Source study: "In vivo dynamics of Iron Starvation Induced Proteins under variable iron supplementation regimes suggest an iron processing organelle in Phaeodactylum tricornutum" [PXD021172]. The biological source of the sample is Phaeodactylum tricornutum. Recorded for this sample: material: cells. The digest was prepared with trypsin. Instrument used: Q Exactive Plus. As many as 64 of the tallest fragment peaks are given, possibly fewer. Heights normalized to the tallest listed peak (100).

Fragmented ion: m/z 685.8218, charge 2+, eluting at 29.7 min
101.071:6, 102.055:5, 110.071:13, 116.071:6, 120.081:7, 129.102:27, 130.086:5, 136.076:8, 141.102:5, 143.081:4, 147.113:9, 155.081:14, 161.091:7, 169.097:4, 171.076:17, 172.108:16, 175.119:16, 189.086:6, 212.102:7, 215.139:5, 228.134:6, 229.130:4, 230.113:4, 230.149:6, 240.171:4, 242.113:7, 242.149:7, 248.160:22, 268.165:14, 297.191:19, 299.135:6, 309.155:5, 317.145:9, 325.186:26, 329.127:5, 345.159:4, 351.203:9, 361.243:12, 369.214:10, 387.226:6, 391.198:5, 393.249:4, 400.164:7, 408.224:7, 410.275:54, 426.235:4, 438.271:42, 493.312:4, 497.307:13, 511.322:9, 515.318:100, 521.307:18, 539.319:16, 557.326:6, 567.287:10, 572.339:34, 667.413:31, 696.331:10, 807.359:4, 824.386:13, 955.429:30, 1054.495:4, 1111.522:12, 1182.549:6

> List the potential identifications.
STAGVMQEYTQR, near certain

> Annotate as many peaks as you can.
mz,ion
955.429,y7
171.076,b2-18
175.119,y1
824.386,y6
1111.522,y9
696.331,y5
567.287,y4
317.145,b4
136.076,imm(Y)
242.113,b3-18
212.102,TAG-18 internal
161.091,a2
101.071,imm(Q)
299.135,b4-18
189.086,b2
1182.549,y10
228.134,AGV internal
102.055,imm(E)
1054.495,y8
230.113,TAG internal
807.359,y6-17

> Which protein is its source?
Proteasome alpha-type subunits domain-containing protein (PHATRDRAFT_49897, B7GC84), residues 113 to 124.

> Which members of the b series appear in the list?
b2 and b4.

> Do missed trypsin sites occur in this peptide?
Missed sites: 0.